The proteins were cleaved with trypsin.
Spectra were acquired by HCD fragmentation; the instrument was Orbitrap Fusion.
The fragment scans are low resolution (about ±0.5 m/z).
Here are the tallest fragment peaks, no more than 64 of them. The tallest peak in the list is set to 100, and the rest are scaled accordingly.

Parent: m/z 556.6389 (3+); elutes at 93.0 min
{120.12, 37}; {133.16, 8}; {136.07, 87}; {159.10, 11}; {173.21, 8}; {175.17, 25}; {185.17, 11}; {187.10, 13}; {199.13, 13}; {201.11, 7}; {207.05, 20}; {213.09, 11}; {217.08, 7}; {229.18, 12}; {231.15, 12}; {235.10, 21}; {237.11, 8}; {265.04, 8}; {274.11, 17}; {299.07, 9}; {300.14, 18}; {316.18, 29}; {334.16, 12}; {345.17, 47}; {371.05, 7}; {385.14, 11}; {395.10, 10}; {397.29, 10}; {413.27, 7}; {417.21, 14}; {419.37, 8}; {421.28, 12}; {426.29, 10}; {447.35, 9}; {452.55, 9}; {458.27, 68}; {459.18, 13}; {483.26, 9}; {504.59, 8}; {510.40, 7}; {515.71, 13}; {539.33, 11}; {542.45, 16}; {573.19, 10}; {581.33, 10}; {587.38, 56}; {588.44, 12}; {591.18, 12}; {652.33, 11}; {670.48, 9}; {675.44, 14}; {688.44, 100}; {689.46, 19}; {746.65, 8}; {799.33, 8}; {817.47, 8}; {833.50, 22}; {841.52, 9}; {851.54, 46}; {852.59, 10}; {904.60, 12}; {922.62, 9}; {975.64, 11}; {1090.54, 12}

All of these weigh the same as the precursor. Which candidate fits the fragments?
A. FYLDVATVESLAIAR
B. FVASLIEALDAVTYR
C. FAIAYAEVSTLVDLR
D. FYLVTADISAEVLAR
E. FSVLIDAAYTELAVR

The answer is E, FSVLIDAAYTELAVR. The b and y ion matches total 4 for A, 3 for B, 1 for C, 5 for D and 17 for E.

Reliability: 99%
Marked peaks:
y1: 175.17
y2: 274.11
y3: 345.17
y3^2: 173.21
y4: 458.27
y5: 587.38
y6: 688.44
y7: 851.54
y7^2: 426.29
y8: 922.62
b2: 235.10
b3: 334.16
b4: 447.35
b6: 675.44
b8: 817.47
y7-H2O: 833.50
y10-H2O: 1090.54
b2-H2O: 217.08
b3-H2O: 316.18
a2: 207.05
a4: 419.37
F immonium: 120.12
Y immonium: 136.07
y4+i: 459.18
y5+i: 588.44
y6+i: 689.46
y7+i: 852.59